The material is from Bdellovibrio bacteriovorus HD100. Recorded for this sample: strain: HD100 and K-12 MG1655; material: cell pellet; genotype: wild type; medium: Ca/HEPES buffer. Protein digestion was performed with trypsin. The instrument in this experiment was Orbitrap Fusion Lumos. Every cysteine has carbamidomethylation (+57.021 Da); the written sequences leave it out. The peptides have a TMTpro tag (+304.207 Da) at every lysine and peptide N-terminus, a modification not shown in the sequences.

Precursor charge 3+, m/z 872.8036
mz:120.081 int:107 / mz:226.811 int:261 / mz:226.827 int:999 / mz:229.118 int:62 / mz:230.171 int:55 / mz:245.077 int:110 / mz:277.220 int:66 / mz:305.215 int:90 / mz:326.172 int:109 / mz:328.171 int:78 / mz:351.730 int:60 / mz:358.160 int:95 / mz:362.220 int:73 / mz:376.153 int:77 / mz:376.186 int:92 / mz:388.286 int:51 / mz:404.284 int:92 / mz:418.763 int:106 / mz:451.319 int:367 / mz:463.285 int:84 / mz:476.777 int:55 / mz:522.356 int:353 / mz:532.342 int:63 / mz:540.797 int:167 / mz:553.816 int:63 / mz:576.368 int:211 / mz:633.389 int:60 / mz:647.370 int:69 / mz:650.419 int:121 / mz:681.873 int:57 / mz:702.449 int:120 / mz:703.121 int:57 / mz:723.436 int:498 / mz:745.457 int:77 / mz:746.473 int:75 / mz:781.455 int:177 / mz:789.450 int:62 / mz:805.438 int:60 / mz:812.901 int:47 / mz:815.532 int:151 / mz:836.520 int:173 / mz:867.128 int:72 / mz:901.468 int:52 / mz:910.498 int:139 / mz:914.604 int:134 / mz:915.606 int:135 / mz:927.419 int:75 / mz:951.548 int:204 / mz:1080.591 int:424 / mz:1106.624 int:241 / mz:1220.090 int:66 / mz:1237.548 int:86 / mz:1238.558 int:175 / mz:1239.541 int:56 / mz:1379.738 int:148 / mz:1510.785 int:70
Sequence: GTLFLDEIGEMPVEMQAK (confidence 99%)
Mods: only the fixed ones | Molecular formula: C104[13C]14H192N22[15N]4O35S2 | Share of listed intensity explained: 53% | Bond coverage: 13 of 17 | Taxon: Bdellovibrio bacteriovorus | Measured neutral mass: 2615.389 Da | Order taken from the database: G1-T2, I8-E10, P12-V13
Annotation:
mz:120.081 int:107 immonium F / mz:226.811 int:261 none / mz:226.827 int:999 none / mz:229.118 int:62 internal LD / mz:230.171 int:55 none / mz:245.077 int:110 internal DE / mz:277.220 int:66 none / mz:305.215 int:90 tag ion / mz:326.172 int:109 internal PVE / mz:328.171 int:78 internal MPV / mz:351.730 int:60 none / mz:358.160 int:95 internal LDE / mz:362.220 int:73 none / mz:376.153 int:77 none / mz:376.186 int:92 internal FLD / mz:388.286 int:51 none / mz:404.284 int:92 none / mz:418.763 int:106 none / mz:451.319 int:367 y1 / mz:463.285 int:84 b2 / mz:476.777 int:55 none / mz:522.356 int:353 y2 / mz:532.342 int:63 none / mz:540.797 int:167 none / mz:553.816 int:63 y7^2 / mz:576.368 int:211 b3 / mz:633.389 int:60 y3-17 / mz:647.370 int:69 none / mz:650.419 int:121 y3 / mz:681.873 int:57 none / mz:702.449 int:120 none / mz:703.121 int:57 none / mz:723.436 int:498 b4 / mz:745.457 int:77 none / mz:746.473 int:75 none / mz:781.455 int:177 y4 / mz:789.450 int:62 none / mz:805.438 int:60 none / mz:812.901 int:47 none / mz:815.532 int:151 none / mz:836.520 int:173 b5 / mz:867.128 int:72 p-17^3 / mz:901.468 int:52 none / mz:910.498 int:139 y5 / mz:914.604 int:134 none / mz:915.606 int:135 none / mz:927.419 int:75 none / mz:951.548 int:204 b6 / mz:1080.591 int:424 b7 / mz:1106.624 int:241 y7 / mz:1220.090 int:66 none / mz:1237.548 int:86 none / mz:1238.558 int:175 none / mz:1239.541 int:56 none / mz:1379.738 int:148 b10 / mz:1510.785 int:70 b11